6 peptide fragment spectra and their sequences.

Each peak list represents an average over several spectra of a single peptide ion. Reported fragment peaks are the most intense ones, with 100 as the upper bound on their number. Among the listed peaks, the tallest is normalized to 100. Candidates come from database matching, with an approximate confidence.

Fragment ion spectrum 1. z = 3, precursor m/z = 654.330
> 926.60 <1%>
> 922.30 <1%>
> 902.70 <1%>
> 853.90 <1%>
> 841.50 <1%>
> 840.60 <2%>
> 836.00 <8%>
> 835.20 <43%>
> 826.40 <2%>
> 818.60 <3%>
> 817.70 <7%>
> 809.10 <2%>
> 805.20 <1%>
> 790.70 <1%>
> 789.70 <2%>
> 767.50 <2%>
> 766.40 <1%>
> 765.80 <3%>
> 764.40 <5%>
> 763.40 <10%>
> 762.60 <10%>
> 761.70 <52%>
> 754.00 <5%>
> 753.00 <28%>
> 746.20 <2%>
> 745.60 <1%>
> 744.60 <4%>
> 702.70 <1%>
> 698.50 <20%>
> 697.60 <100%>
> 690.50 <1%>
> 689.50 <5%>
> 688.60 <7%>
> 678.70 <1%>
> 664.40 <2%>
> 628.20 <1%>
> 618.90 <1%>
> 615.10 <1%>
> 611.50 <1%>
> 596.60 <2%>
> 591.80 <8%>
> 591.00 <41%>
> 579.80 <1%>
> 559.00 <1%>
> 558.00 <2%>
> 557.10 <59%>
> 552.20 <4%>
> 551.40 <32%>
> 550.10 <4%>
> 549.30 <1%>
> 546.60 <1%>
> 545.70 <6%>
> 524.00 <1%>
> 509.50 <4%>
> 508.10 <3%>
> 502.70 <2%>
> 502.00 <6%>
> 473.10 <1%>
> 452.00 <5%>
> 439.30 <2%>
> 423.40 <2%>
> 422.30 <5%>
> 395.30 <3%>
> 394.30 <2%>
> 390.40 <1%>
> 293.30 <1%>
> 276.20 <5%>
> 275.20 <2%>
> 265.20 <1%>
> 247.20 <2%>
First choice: EYFQNVYDLTGSQRIK - 99%
Bonds covered: 7 of 15
Interpreted peaks: 395.30 = y7++; 452.00 = y8++; 509.50 = y9++; 591.00 = y10++; 697.60 = y12++; 761.70 = y13++; 835.20 = y14++; 557.10 = y14+++; 763.40 = b6-H2O; 764.40 = b6-H2O iso1

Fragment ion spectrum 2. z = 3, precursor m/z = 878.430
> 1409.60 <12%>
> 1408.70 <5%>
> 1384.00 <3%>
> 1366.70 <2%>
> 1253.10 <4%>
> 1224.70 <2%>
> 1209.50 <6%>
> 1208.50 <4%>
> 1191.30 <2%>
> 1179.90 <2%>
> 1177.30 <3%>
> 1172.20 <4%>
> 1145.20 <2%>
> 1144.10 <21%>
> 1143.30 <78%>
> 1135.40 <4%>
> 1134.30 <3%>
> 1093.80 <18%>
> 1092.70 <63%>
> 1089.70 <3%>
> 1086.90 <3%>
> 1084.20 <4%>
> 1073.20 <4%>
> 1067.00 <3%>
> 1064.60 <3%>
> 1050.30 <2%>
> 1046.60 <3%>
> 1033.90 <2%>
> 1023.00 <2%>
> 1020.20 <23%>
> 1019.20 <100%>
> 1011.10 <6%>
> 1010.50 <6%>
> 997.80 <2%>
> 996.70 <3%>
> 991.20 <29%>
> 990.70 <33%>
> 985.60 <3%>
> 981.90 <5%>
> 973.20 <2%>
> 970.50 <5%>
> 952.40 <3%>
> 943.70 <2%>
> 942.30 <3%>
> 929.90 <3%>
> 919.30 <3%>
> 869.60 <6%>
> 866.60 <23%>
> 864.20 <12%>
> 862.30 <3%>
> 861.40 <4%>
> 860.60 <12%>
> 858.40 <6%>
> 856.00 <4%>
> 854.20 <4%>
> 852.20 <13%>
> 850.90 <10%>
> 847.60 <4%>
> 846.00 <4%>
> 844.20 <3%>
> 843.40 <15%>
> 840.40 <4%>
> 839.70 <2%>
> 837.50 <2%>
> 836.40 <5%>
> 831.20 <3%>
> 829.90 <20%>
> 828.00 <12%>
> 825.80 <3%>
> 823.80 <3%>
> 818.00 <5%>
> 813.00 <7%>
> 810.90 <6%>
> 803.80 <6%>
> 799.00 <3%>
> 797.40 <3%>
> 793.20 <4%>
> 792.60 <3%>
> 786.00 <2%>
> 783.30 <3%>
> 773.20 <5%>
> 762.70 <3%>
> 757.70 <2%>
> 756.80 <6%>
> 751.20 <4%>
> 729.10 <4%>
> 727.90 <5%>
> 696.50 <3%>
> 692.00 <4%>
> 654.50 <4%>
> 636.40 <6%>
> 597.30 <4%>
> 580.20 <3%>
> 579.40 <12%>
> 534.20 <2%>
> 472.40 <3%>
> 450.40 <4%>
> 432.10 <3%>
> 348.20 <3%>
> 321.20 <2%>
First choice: GAGYTFGPDIAEAFNHNNGLDLIAR - 99%
Bonds covered: 9 of 24
Interpreted peaks: 472.40 = y4; 985.60 = y9; 828.00 = y15++; 990.70 = y18++; 1019.20 = y19++; 1092.70 = y20++; 1143.30 = y21++; 597.30 = b6; 751.20 = b8; 866.60 = b9; 829.90 = y23-H2O+++; 579.40 = b6-H2O

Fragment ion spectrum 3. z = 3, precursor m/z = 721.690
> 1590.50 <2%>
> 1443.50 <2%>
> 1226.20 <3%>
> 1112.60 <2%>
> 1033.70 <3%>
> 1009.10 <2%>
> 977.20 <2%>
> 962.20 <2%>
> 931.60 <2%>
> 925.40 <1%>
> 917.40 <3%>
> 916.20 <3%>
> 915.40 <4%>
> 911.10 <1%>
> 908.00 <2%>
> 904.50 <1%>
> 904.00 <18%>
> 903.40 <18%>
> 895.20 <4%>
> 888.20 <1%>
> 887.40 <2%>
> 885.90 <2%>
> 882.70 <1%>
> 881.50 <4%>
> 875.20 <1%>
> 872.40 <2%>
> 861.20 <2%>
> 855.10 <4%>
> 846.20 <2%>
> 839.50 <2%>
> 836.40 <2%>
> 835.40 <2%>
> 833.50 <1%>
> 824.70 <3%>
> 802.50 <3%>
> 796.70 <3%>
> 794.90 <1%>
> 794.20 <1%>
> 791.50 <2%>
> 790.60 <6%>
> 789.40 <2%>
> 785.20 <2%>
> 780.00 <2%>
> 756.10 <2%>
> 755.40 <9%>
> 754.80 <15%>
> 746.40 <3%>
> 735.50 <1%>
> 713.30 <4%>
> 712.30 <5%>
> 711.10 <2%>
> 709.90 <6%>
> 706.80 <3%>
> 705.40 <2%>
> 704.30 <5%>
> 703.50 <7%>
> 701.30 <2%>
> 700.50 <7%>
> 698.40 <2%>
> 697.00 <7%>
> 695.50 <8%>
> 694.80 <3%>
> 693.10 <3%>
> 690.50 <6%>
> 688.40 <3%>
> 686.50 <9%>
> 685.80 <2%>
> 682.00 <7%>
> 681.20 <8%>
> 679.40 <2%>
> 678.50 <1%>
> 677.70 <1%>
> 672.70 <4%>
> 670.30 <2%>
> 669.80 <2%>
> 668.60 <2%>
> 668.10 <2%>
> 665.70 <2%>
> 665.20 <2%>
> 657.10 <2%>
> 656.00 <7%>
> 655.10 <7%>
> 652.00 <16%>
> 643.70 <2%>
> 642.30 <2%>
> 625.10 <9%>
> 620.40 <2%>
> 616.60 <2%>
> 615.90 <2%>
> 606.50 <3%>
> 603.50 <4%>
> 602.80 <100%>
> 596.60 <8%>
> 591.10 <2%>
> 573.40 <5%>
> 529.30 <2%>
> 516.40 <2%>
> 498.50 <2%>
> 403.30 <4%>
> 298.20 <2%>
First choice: E(pyro)VFPEAFIHFEDFGLANAK - 99%
Bonds covered: 11 of 18
Interpreted peaks: 403.30 = y4; 516.40 = y5; 573.40 = y6; 835.40 = y8; 625.10 = y11++; 754.80 = y13++; 790.60 = y14++; 855.10 = y15++; 903.40 = y16++; 602.80 = y16+++; 652.00 = y17+++; 802.50 = b7; 915.40 = b8

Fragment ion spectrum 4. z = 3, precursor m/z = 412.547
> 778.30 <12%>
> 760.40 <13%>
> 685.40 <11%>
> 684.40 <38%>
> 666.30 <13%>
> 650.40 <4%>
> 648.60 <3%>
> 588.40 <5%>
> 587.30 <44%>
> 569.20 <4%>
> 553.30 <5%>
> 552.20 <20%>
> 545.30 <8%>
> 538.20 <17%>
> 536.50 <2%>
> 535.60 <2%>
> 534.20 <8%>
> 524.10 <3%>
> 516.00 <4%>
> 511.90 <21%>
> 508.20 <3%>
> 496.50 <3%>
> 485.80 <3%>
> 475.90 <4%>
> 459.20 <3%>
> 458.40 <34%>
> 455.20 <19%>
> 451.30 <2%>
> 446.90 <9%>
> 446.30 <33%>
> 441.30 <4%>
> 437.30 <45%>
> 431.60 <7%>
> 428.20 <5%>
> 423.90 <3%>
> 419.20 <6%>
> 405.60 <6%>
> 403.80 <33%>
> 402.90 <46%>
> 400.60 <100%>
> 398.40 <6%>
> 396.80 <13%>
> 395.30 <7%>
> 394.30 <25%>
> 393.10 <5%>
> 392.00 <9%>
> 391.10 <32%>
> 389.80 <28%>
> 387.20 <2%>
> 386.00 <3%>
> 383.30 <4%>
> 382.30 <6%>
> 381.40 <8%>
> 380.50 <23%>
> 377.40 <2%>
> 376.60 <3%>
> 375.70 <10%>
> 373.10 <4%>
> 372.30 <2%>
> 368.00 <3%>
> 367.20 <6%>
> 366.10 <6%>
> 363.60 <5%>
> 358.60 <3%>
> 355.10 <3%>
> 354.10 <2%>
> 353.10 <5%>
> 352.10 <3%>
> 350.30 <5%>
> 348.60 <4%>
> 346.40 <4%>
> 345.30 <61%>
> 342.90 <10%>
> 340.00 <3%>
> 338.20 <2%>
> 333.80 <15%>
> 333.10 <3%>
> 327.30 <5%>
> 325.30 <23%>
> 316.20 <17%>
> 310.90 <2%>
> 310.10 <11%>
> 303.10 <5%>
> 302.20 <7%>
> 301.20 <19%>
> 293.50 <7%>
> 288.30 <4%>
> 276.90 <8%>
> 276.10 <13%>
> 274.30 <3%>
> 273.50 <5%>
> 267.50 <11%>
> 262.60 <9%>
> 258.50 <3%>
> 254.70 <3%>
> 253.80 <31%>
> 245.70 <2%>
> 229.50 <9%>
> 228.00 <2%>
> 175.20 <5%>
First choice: EHTSPPELPTK - 99%
Bonds covered: 5 of 10
Interpreted peaks: 345.30 = y3; 458.40 = y4; 587.30 = y5; 684.40 = y6; 342.90 = y6++; 391.10 = y7++; 455.20 = b4; 552.20 = b5; 325.30 = b6++; 778.30 = b7; 389.80 = b7++; 446.30 = b8++; 534.20 = b5-H2O; 316.20 = b6-H2O++; 459.20 = y4 iso1; 553.30 = b5 iso1; 588.40 = y5 iso1; 685.40 = y6 iso1

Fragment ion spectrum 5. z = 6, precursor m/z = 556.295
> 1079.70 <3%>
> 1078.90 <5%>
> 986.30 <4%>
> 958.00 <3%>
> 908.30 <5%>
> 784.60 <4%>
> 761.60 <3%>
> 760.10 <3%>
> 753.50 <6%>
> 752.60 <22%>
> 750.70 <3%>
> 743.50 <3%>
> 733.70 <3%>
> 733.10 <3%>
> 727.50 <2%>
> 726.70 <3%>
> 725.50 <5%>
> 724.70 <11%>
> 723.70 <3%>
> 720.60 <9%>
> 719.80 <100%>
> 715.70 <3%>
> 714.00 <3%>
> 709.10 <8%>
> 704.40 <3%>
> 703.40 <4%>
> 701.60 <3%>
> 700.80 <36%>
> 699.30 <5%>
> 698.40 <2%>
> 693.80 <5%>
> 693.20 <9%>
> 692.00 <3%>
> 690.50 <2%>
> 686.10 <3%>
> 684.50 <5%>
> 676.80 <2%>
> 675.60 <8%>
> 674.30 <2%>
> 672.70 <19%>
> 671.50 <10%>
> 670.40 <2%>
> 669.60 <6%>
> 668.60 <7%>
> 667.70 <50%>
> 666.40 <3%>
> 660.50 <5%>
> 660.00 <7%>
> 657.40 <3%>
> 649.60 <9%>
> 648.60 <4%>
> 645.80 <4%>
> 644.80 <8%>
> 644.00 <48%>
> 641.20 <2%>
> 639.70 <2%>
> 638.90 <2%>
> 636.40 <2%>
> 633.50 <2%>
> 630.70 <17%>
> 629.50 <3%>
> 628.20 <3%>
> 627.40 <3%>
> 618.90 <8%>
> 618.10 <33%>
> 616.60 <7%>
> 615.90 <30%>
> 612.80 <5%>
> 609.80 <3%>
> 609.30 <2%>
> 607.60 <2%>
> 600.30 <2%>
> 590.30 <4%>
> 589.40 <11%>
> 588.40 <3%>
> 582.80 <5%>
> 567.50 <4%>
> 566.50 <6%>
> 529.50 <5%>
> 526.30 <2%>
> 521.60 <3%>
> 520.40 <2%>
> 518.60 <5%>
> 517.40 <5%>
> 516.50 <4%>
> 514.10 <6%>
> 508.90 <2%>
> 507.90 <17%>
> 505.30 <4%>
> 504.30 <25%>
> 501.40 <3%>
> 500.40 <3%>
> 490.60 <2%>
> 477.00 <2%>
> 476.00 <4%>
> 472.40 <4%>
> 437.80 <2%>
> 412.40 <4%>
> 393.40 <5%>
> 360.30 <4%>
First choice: GKPFAFILGRGEVIRGWDVGVAGM(ox)QEGGERK - 90%
Bonds covered: 4 of 30
Interpreted peaks: 504.30 = y9++; 589.40 = y11++; 618.10 = y12++; 700.80 = b19+++; 719.80 = b20+++; 752.60 = b21+++; 667.70 = b18+++ or y13++

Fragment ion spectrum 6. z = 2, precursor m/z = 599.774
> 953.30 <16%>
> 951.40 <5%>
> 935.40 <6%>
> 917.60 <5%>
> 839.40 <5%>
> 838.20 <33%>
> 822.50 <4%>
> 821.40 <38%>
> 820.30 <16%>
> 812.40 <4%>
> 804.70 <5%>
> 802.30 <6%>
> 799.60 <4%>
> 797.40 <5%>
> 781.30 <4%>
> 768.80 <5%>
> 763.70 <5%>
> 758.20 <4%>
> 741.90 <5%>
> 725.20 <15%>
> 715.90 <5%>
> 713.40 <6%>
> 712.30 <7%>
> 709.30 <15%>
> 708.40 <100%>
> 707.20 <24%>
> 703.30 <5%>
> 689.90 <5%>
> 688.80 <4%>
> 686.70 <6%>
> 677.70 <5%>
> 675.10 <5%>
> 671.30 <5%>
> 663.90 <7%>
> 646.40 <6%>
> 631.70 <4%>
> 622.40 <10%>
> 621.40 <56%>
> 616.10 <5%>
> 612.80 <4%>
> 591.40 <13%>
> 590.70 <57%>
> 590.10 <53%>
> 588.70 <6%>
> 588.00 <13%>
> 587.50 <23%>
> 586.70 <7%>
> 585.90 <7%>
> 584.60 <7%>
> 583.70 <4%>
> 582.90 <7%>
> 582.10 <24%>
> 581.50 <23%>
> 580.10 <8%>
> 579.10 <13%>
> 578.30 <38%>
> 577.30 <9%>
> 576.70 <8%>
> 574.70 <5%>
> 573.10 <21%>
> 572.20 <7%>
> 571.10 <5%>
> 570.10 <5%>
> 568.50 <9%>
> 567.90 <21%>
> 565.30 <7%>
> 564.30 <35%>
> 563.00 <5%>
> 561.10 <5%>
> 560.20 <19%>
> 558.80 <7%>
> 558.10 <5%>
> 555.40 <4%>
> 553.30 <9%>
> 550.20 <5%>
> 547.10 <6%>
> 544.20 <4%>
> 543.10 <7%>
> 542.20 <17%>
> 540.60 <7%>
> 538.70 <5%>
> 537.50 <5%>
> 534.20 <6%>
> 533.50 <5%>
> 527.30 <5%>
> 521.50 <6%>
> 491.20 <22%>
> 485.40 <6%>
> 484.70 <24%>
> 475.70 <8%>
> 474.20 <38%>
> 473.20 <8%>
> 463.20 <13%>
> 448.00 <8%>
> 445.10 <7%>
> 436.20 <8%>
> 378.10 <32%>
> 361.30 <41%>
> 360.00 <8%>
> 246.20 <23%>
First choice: DDM(ox)LSFIDAR - 99%
Bonds covered: 8 of 9
Interpreted peaks: 246.20 = y2; 361.30 = y3; 474.20 = y4; 621.40 = y5; 708.40 = y6; 821.40 = y7; 484.70 = y8++; 542.20 = y9++; 378.10 = b3; 491.20 = b4; 578.30 = b5; 725.20 = b6; 838.20 = b7; 953.30 = b8; 360.00 = b3-H2O; 473.20 = b4-H2O; 560.20 = b5-H2O; 707.20 = b6-H2O; 820.30 = b7-H2O; 935.40 = b8-H2O; 463.20 = a4; 590.70 = precursor-H2O++; 561.10 = b5-H2O iso1; 622.40 = y5 iso1; 709.30 = y6 iso1; 822.50 = y7 iso1

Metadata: The sample analysed here came from Schizosaccharomyces pombe. Fragmentation method: CID. Expect fragment mass errors of up to 0.5 m/z.